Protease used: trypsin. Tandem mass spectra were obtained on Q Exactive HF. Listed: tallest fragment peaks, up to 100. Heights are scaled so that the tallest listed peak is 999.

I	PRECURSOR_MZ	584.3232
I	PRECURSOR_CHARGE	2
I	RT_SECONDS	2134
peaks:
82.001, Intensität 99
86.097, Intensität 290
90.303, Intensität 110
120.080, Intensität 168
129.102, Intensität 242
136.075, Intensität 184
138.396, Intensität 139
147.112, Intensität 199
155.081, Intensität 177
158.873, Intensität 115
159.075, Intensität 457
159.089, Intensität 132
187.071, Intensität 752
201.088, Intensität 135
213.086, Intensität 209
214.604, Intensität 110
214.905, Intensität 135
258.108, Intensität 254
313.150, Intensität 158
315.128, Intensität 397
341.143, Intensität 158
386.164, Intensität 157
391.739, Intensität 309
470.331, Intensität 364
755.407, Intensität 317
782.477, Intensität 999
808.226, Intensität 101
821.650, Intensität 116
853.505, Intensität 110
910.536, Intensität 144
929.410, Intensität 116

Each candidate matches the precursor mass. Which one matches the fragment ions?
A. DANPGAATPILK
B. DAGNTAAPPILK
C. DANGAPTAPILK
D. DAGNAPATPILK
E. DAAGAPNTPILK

DAAGAPNTPILK, candidate E. b and y ions with a match: 3 for A, 3 for B, 3 for C, 3 for D and 10 for E.

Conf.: 0.99
Ion assignments: y1 (147.112), y4 (470.331), y7 (782.477), y7++ (391.739), y8 (853.505), y9 (910.536), b2 (187.071), b3 (258.108), b4 (315.128), b5 (386.164), y1-H2O (129.102), a2 (159.075), int PNT (313.150), imm. L/I (86.097)